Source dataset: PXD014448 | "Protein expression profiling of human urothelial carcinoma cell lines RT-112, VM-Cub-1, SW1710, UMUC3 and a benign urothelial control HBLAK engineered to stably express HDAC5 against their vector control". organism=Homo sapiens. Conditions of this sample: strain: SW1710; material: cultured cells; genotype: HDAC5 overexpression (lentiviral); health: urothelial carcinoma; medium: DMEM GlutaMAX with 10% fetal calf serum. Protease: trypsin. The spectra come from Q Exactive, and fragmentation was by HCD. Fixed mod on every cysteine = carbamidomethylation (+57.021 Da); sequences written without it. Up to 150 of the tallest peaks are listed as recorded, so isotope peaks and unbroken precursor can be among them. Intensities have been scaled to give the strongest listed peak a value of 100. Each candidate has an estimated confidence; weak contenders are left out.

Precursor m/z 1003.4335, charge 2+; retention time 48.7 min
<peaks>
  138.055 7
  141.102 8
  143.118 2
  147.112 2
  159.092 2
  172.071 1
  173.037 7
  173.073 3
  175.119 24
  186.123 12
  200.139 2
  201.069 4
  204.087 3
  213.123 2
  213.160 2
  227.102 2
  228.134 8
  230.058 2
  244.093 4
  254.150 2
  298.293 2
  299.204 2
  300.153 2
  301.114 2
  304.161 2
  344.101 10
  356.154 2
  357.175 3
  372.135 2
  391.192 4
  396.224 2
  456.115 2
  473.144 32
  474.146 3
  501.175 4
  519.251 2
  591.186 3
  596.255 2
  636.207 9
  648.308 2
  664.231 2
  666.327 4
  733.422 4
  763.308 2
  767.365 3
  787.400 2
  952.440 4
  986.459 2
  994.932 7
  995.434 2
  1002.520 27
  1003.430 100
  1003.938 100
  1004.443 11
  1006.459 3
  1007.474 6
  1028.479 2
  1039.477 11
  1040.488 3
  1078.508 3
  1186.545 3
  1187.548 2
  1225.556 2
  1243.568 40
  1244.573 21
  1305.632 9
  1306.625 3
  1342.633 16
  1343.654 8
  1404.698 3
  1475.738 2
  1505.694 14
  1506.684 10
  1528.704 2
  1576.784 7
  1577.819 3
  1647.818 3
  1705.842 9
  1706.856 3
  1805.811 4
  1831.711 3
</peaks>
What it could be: unidentified
Measured neutral mass: 2004.852 Da